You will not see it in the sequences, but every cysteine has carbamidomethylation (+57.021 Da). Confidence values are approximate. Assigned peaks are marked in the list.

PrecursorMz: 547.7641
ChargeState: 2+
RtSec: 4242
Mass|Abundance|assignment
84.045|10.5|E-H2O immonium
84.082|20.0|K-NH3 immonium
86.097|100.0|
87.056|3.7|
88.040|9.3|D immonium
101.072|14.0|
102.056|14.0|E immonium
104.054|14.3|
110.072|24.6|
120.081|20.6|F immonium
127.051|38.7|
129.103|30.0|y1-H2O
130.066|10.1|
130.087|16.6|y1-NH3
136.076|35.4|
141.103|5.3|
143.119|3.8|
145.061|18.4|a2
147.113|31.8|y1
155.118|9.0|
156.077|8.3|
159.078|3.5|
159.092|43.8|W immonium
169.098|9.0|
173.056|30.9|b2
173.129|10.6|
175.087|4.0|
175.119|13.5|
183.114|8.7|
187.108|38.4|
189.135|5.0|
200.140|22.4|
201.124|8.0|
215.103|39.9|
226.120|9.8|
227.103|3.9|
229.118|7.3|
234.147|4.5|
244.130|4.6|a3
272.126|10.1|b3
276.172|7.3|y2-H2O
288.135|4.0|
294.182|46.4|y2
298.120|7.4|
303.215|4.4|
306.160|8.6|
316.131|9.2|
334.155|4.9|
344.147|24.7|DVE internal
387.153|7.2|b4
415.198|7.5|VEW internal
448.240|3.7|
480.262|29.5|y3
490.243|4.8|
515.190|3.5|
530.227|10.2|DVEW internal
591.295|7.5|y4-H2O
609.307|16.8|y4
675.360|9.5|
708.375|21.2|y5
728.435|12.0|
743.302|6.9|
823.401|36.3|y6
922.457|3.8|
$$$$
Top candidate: GDVDVEWFK
Confidence in the match: high
PTMs: none
Molecular formula: C51H71N11O16
Calculated mass: 1093.5080 Da
Explained intensity: 47%
Bond coverage: 7 of 8
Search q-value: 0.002
Measured neutral mass: 1093.514 Da
Peptide ends: one end was not made by the enzyme

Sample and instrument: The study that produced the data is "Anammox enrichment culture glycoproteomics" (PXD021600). The study covers Candidatus Kuenenia stuttgartensis and Candidatus Brocadia sapporoensis. Bead-beating lysis, TCA precipitation, reduction/alkylation, trypsin digestion, HLB desalting, optional ZIC glycopeptide enrichment or in-gel digestion; nanoLC C18 on Q Exactive Plus, DDA top10 (MS2 17K or 140K resolution). The sample: material: enrichment culture biomass. Digested with trypsin. Tandem mass spectra were obtained by HCD.